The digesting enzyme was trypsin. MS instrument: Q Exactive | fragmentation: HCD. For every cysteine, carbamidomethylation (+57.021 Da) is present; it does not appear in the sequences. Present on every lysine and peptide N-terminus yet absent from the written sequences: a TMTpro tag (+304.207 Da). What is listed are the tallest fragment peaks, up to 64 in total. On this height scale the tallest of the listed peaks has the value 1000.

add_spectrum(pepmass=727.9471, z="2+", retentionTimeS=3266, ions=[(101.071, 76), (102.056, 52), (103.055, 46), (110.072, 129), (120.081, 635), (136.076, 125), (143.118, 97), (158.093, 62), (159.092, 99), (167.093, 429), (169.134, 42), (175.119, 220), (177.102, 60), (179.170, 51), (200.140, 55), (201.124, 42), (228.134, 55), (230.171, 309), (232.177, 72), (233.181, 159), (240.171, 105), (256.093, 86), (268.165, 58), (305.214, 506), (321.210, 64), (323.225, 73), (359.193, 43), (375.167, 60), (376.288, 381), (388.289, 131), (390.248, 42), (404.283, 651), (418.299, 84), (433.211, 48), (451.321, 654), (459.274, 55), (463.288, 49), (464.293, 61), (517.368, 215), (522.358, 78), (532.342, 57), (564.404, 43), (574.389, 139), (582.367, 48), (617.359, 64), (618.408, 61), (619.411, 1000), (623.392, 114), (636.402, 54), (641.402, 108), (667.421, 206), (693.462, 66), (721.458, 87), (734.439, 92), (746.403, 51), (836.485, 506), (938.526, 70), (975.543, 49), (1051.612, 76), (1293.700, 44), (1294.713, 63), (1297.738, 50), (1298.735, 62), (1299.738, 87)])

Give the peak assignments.
619.411	y3
451.321	y1
404.283	b1
120.081	imm. F
305.214	tag ion
836.485	b5
376.288	a1
517.368	b2
574.389	b3
734.439	y4
721.458	b4
522.358	y2
1051.612	y7
938.526	y6
693.462	a4
433.211	internal LGFD

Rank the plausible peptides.
VLGFDPAK
Reliability: 99%
Lower-ranked matches: none

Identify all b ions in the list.
b1, b2, b3, b4 and b5.

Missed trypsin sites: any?
No site was missed.